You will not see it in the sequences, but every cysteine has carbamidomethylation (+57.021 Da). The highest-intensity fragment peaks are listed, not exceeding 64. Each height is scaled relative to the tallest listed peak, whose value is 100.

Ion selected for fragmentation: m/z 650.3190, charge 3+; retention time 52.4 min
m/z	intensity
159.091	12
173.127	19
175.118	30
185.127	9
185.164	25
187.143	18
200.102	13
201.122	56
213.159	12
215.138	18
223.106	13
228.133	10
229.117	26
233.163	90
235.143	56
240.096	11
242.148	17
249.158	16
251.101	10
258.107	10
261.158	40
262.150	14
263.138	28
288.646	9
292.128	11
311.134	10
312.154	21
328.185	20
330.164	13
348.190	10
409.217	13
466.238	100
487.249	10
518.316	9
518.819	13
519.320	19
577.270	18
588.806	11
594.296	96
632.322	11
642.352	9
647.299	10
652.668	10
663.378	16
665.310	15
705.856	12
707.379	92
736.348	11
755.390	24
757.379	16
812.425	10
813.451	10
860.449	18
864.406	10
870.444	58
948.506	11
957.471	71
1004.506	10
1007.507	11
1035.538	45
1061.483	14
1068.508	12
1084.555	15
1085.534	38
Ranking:
- FLSSTEAQQSYLQGFSR (very high, 99%)
PTMs: none
Molecular formula: C86H129N23O29
Calculated mass: 1947.9327 Da
Precursor mass error: +1.3 ppm
Explained intensity: 59%
Bonds covered: 13 of 16
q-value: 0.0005
Observed mass: 1947.935 Da
Peak assignments: 466.238: y4 | 594.296: y5 | 707.379: y6 | 233.163: a2 | 957.471: y8 | 870.444: y7 | 201.122: int. LS | 261.158: b2 | 1085.534: y9 | 175.118: y1 | 173.127: int. LS-CO | 577.270: y5-NH3 | 242.148: int. LQ | 665.310: b6 | 1061.483: b10-H2O | 262.150: y2 | 200.102: int. AQ | 223.106: int. SY-CO | 409.217: y3 | 1068.508: y9-NH3 | 292.128: int. GFS | 736.348: b7 | 348.190: b3 | 864.406: b8 | 647.299: b6-H2O | 251.101: int. SY | 288.646: y5-H2O++

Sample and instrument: Sample conditions: organism: mouse gut microbiome with Escherichia coli spike-in; material: feces peptides spiked with E. coli peptides; treatment: 13C-labeled E. coli peptide spike-in; dose: 50 atom% 13C. The enzyme used for digestion was trypsin. Spectra from Orbitrap Fusion, fragmentation method HCD.